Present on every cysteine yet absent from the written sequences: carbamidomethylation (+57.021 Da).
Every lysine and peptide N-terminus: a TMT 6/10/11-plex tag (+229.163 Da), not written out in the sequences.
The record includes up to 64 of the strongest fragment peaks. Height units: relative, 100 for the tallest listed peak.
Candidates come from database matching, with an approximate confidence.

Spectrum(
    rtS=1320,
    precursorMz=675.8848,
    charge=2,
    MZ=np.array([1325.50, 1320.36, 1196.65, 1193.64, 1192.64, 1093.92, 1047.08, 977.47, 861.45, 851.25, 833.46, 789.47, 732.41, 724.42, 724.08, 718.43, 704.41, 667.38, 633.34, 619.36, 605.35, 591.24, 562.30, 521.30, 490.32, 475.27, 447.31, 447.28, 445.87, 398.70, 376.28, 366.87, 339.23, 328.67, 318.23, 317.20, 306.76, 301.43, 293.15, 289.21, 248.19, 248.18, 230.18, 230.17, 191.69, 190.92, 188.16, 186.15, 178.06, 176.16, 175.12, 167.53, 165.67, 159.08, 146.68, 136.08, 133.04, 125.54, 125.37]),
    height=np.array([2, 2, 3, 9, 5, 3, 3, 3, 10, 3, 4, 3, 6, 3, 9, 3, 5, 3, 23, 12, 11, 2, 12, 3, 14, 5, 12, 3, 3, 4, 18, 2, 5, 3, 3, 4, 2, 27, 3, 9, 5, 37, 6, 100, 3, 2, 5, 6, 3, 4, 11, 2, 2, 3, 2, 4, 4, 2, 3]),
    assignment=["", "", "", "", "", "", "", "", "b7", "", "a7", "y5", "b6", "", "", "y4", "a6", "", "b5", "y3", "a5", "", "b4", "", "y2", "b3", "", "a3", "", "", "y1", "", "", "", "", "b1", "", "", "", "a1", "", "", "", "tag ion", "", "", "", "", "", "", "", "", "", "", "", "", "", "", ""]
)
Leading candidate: SGTSAVENK
Estimated probability: 0.99
Molecular formula: C51[13C]8H101N13[15N]2O20
Calculated mass: 1349.7556 Da
Error: -0.4 ppm
Explained intensity: 52%
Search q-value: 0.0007
Protein's organism: Mus musculus
Neutral mass: 1349.755 Da
Residues the ladder does not order: G2-T3

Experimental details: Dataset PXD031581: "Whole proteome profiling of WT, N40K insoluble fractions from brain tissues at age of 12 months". Organism: Mus musculus. Conditions of this sample: run type: fraction series; material: hippocampus; time: 12 months of age; extract: RIPA-insoluble fraction (8 M urea, 2% SDS); tmt mix: wild type and N40K transgenic; fraction: 34. Protease used: trypsin. The measurements used Q Exactive HF as the mass spectrometer and HCD for fragmentation.